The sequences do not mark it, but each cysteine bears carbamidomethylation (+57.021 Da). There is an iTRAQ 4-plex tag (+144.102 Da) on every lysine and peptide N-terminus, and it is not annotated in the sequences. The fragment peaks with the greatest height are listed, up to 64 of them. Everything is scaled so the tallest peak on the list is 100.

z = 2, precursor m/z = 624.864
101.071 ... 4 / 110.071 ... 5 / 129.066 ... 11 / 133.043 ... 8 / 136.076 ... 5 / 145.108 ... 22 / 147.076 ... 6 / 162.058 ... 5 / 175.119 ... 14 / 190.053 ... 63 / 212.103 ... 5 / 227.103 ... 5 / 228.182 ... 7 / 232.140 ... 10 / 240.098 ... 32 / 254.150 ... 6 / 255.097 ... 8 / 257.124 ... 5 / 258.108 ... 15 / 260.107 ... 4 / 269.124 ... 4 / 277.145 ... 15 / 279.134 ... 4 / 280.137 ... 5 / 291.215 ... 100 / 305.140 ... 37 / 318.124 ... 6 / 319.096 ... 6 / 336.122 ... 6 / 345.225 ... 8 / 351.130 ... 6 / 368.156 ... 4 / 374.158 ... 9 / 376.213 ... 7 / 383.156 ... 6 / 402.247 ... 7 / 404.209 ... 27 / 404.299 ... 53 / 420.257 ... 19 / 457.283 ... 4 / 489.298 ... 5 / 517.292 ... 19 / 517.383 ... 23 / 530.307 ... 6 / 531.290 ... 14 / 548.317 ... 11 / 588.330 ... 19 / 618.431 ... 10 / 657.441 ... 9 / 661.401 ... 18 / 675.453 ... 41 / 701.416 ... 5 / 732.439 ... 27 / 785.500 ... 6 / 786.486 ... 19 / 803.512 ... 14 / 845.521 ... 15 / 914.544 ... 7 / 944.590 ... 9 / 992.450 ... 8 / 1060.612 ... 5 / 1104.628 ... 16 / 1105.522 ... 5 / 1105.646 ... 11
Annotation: [(291.215, "y1 +K"), (420.257, "y2 +E"), (548.317, "y3 +Q"), (661.401, "y4 +L"), (732.439, "y5 +A"), (845.521, "y6 +I"), (944.590, "y7 +V"), (305.140, "b1 +C"), (404.209, "b2 +V"), (517.292, "b3 +I"), (588.330, "b4 +A"), (701.416, "b5 +L"), (402.247, "y2-H2O"), (530.307, "y3-H2O"), (531.290, "y3-NH3"), (277.145, "a1"), (376.213, "a2"), (489.298, "a3"), (240.098, "int. QE-H2O"), (258.108, "int. QE"), (101.071, "imm Q"), (133.043, "imm C(cam)"), (145.108, "cleaved tag")]
Interpretation: CVIALQEK
Estimated confidence: confident, 99%
Molecular formula: C49[13C]6H97N13[15N]2O15S | Monoisotopic mass: 1247.7151 Da | Cleavages seen: 7 of 7 | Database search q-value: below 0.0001 | Protein: Catenin alpha-1 (Ctnna1, P26231) | Location: 526-533 | Precursor neutral mass: 1247.713 Da

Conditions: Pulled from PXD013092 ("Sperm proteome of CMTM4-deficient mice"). Sampled organism(s): Mus musculus. Experimental condition: material: sperm; itraq mix: Cmtm4 knockout and wild type. Cleavage enzyme: trypsin. The instrument in this experiment was Q Exactive.